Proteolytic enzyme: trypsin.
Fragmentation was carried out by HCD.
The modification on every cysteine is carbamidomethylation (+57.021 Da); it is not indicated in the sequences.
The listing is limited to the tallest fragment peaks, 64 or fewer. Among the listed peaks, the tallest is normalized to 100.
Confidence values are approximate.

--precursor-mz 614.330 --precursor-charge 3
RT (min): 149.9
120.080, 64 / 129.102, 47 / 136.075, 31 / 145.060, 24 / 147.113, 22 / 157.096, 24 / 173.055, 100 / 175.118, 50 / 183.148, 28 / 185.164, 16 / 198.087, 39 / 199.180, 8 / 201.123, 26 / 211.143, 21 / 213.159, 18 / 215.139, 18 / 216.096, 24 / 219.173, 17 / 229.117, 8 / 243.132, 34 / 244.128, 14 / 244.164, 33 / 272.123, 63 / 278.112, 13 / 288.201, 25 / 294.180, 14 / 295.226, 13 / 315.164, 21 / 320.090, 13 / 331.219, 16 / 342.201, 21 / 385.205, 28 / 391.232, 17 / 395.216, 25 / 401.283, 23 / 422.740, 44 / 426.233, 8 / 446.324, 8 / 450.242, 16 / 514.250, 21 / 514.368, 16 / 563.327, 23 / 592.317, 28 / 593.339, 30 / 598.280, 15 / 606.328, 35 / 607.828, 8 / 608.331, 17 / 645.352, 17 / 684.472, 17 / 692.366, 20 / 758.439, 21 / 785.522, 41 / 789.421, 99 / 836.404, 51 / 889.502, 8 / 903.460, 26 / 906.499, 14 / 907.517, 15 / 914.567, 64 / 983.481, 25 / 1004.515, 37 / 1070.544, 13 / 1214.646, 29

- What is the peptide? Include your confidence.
  (+43.01)-EVIELPLTNPELFQR
Conf.: almost certain

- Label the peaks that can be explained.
  175.118 y1, 450.242 y3, 563.327 y4, 692.366 y5, 789.421 y6, 395.216 y6^2+, 903.460 y7, 1004.515 y8, 1214.646 y10, 607.828 y10^2+, 173.055 b1, 272.123 b2, 385.205 b3, 514.250 b4, 145.060 a1, 244.128 a2, 608.331 prec-H2O^3+, 342.201 int(VIE), 426.233 int(PLTN), 120.080 immonium F

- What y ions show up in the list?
  y1, y3, y4, y5, y6, y7, y8 and y10.

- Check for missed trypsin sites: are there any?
  No site was missed.

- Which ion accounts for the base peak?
  m/z 173.055 is identified as b1, representing the first residue (E), charge 1+.

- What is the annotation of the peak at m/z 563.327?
  Assignment for m/z 563.327: y4, i.e. the last 4 residues (LFQR), charge 1+.